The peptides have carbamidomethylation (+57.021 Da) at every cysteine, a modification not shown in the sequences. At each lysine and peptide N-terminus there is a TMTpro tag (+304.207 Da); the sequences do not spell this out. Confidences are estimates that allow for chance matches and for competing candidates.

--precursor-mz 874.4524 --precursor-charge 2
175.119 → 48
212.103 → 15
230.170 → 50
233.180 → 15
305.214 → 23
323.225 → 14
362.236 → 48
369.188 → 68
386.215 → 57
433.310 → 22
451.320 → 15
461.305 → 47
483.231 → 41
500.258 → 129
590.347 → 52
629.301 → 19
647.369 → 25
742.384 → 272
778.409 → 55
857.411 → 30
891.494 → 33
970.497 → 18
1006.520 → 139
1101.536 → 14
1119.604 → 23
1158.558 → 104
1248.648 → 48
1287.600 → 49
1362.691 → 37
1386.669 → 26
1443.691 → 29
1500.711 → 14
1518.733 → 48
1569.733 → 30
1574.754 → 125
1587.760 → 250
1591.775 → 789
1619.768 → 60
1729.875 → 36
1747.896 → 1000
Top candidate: GVEGMIDIENPNR
Reliability: firm, 99%
Next best: none close
Chemical formula: C67[13C]7H123N19[15N]2O25S
Calculated mass: 1746.8895 Da
Precursor mass error: +0.4 ppm
Share of listed intensity explained: 62%
Backbone bonds with an ion: 11 of 12
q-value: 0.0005
Protein: 28 kDa heat- and acid-stable phosphoprotein (PDAP1, A0A9F5IMZ8)
Residues: 78-90
Order not shown by the fragments: P11-N12
Interpreted peaks: y1 175.119, whole tag 305.214, b1 362.236, y3-NH3 369.188, y3 386.215, a2 433.310, b2 461.305, y4-NH3 483.231, y4 500.258, b3 590.347, y5 629.301, b4 647.369, y6 742.384, b5 778.409, y7 857.411, b6 891.494, y8 970.497, b7 1006.520, y9 1101.536, b8 1119.604, y10 1158.558, b9 1248.648, y11 1287.600, b10 1362.691, y12 1386.669, p 1747.896

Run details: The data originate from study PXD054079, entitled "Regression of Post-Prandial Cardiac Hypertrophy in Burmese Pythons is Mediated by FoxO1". Sampled organism(s): Python bivittatus. Recorded for this sample: material: heart ventricle tissue; mixed: pooled feeding timepoints (TMT multiplex). Enzyme: trypsin. The experiment used Q Exactive HF-X as its mass spectrometer. The software merged each recognised isotope cluster into one peak at charge 1.